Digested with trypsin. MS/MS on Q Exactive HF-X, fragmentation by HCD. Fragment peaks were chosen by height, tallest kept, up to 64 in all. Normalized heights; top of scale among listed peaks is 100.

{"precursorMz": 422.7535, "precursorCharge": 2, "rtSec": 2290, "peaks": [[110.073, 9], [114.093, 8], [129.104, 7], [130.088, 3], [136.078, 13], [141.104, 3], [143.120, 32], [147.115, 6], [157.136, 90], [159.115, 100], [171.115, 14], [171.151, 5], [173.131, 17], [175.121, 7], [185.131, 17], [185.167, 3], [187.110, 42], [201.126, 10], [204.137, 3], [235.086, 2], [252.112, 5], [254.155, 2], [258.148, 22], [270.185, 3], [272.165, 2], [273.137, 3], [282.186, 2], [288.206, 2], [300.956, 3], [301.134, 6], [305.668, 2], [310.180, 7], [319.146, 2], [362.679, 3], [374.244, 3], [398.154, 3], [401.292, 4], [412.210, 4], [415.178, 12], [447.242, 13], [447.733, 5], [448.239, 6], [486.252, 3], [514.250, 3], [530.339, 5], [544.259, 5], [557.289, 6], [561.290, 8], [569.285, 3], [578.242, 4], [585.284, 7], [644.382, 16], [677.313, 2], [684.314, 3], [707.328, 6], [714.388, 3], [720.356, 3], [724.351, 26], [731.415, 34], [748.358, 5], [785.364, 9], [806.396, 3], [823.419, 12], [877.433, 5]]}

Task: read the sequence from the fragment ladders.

The precursor sits at m/z 422.7535 with charge 2+, so the neutral mass is 843.492 Da.

The y-ion series, read from the C-terminus, with a start of 19.018 (water plus a proton):
y1 175.121: +156.103 = R
y2 288.206: +113.085 = L/I
y3 401.292: +113.086 = L/I
y4 530.339: +129.047 = E
y5 644.382: +114.043 = N
y6 731.415: +87.033 = S
Last y ion to whole peptide (MH+): 113.08 = L/I

The match is ISNELLR (calculated mass 843.481 Da). The steps do not tell L from I, so the letters chosen there are not shown by the ladders.

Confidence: near certain
Labelled peaks:
ion	m/z
a2	173.131
y1	175.121
b2	201.126
y2	288.206
y3	401.292
y4	530.339
y5	644.382
y6-NH3	714.388
y6	731.415
Probably co-isolated: ALSVAVYNHYK/3 at m/z 422.23, with y1 147.115, b2 185.131, b3 272.165, y2 310.180, y3 447.242, y5 724.351, y6 823.419